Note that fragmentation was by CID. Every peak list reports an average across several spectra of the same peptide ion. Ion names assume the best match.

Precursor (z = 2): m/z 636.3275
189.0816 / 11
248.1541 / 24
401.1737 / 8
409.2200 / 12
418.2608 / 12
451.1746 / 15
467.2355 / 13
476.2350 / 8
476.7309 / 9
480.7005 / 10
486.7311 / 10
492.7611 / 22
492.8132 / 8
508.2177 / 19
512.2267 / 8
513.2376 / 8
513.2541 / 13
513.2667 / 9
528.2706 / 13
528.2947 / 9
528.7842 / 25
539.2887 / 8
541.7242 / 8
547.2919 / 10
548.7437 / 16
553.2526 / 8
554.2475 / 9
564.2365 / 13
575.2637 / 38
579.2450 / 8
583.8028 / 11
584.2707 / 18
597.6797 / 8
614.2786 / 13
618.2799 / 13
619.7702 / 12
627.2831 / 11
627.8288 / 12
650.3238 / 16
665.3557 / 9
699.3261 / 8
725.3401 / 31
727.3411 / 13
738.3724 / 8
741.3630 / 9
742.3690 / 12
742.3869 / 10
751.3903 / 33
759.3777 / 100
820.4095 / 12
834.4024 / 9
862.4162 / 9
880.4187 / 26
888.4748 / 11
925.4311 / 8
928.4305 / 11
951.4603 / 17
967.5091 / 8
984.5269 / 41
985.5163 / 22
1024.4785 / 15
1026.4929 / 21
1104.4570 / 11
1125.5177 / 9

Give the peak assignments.
a2 (189.0816), y2 (248.1541), y4 (418.2608), y9^2+ (492.7611), internal PN[Deamidated]EAV (512.2267), b5 (513.2667), y10^2+ (528.2947), y5 (547.2919), b11-H2O^2+ (554.2475), y11-H2O^2+ (583.8028), y11-NH3^2+ (584.2707), precursor-NH3^2+ (627.8288), b7 (725.3401), y7-H2O (741.3630), y7-NH3 (742.3690), y7 (759.3777), b9 (925.4311), y9-NH3 (967.5091), y9 (984.5269), y9 isotope (985.5163), b10 (1024.4785), b11 (1125.5177)

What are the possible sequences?
1) SEAPKPN[Deamidated]EAVTK (0.99)

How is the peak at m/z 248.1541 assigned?
The m/z 248.1541 peak is y2, meaning the last 2 residues (TK), charge 1+.

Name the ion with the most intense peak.
The peak at m/z 759.3777 is the ion y7, which here means the last 7 residues (PNEAVTK), charge 1+.

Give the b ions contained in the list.
b5, b7, b9, b10 and b11.

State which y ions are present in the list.
y2, y4, y5, y7, y9 and y10.